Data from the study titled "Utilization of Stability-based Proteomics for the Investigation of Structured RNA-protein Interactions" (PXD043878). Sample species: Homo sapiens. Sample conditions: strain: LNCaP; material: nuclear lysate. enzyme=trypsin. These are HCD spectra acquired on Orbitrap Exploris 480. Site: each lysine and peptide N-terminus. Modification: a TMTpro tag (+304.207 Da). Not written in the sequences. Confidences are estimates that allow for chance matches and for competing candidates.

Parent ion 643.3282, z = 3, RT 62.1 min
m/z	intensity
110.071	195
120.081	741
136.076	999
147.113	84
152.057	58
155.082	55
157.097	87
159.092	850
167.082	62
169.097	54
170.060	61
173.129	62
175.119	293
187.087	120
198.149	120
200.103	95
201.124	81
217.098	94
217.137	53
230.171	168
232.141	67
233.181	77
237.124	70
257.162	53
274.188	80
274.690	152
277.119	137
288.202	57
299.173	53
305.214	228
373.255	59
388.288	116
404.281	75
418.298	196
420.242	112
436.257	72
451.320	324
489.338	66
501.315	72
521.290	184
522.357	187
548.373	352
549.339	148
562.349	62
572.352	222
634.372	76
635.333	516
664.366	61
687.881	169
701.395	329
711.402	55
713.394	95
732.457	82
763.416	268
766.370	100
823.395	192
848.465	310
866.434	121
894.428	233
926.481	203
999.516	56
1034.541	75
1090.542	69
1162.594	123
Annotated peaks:
159.092 → W immonium
120.081 → F immonium
635.333 → b3+
701.395 → y6+
848.465 → y7+
175.119 → y1+
894.428 → b6+
305.214 → whole tag
572.352 → y5+
823.395 → b5+
521.290 → b2+
277.119 → int. FE
1162.594 → y10+
866.434 → a6+
420.242 → b1+
766.370 → b4+
200.103 → int. AQ
274.188 → y2+
1034.541 → y8+
501.315 → y4+
373.255 → y3+
299.173 → int. AQV
257.162 → y2-NH3+
Candidates:
- DTNMGAWFEAQVVR (confident)
Chemical formula: C79[13C]7H131N21[15N]2O25S | Precursor mass error: +2.3 ppm | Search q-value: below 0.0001 | Protein match: E3 ubiquitin-protein ligase UHRF1 (UHRF1, Q96T88) | Protein's organism: Homo sapiens | Observed mass: 1926.963 Da